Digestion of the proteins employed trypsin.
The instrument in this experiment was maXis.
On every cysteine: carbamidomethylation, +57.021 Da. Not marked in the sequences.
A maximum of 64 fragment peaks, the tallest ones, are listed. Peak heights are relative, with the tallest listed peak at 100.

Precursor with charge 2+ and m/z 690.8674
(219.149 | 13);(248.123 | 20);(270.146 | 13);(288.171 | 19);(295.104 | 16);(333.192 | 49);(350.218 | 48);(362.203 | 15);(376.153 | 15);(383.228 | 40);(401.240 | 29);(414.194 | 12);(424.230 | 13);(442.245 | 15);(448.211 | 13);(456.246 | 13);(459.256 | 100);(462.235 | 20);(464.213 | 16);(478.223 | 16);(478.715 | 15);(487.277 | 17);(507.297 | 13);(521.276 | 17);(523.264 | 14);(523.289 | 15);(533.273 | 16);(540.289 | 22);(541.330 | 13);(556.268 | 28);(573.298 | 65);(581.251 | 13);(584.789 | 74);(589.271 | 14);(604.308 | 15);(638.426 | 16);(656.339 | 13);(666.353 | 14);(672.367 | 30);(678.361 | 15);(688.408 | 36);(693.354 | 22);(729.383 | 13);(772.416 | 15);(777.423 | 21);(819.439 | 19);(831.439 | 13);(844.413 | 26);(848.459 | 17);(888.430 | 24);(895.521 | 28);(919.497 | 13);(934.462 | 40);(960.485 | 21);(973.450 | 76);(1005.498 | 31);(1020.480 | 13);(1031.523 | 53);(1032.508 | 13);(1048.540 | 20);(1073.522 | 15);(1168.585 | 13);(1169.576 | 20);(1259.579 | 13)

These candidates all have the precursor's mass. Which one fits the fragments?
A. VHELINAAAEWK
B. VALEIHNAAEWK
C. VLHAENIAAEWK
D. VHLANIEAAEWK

Candidate C.

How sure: 0.99
Ion assignments: y2 at 333.19; b3 at 350.22; y3 at 462.24; y4 at 533.27; y10++ at 584.79; y5 at 604.31; b7 at 777.42; y7 at 831.44; b8 at 848.46; b9 at 919.50; y8 at 960.49; y9 at 1031.52; b10 at 1048.54; y10 at 1168.59